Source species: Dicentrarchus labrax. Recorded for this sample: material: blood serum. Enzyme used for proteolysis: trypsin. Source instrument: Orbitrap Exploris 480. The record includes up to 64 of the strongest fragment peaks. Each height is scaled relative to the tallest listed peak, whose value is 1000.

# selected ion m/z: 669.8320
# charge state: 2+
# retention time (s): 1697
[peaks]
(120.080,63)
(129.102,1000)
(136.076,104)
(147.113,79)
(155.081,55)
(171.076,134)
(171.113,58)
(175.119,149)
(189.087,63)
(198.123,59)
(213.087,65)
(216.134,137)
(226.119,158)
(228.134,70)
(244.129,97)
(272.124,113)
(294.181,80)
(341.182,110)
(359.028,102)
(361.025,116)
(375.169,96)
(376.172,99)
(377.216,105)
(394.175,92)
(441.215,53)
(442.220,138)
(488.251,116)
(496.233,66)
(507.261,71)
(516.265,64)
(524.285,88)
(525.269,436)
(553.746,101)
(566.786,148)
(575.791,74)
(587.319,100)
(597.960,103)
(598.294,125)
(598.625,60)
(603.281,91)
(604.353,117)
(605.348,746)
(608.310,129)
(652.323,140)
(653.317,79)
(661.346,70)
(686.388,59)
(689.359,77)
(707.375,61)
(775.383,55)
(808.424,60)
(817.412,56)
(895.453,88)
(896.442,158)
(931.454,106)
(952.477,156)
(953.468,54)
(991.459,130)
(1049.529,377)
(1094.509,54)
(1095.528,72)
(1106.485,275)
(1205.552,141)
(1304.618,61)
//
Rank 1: TSTPGSTVTISC(cam)K
Confidence: 99%
Could also be: none close
Modifications: carbamidomethylation on C12 | Elemental formula: C54H95N15O22S | Monoisotopic mass: 1337.6497 Da | Matched intensity: 39% | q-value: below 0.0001
What each peak is:
129.102 y1-H2O
525.269 y10^2
1049.529 y10
952.477 y9
566.786 y11-H2O^2
171.076 b2-H2O
608.310 y5
272.124 b3-H2O
394.175 y3
895.453 y8
147.113 y1
689.359 y6-H2O
575.791 y11^2
507.261 y4
516.265 y10-H2O^2
189.087 b2
707.375 y6
808.424 y7